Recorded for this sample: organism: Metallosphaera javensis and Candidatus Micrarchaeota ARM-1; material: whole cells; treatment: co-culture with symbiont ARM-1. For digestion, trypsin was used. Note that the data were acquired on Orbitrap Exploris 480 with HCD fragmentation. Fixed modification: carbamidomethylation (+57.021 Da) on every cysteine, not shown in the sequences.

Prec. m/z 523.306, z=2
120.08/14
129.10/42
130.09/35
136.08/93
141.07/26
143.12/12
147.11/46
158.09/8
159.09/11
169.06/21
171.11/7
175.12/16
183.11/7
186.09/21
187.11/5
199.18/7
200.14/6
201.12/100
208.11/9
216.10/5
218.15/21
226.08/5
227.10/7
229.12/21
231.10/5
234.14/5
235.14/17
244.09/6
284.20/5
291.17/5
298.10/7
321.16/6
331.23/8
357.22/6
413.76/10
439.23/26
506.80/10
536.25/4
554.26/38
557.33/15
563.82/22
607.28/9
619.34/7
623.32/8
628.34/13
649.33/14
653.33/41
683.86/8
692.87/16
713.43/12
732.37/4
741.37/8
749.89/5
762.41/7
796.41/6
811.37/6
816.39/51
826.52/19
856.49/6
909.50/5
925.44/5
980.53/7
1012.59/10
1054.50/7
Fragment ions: [(147.11, "y(1) +K"), (218.15, "y(2) +A"), (649.33, "y(7)"), (762.41, "y(8) +L"), (171.11, "b(2) +GI"), (284.20, "b(3) +L"), (129.10, "y(1)-H2O"), (130.09, "y(1)-NH3"), (200.14, "y(2)-H2O"), (201.12, "y(2)-NH3"), (143.12, "a(2)"), (136.08, "immonium Y")]
Proposed sequence: GILLGGPGYAK
Match probability: 98%
Chemical formula: C49H80N12O13
Theoretical neutral mass: 1044.5968 Da
Explained intensity: 38%
Cleavages seen: 5 of 10
Observed mass: 1044.597 Da
Order not fixed by the main ion series: G1-I2, G5-Y9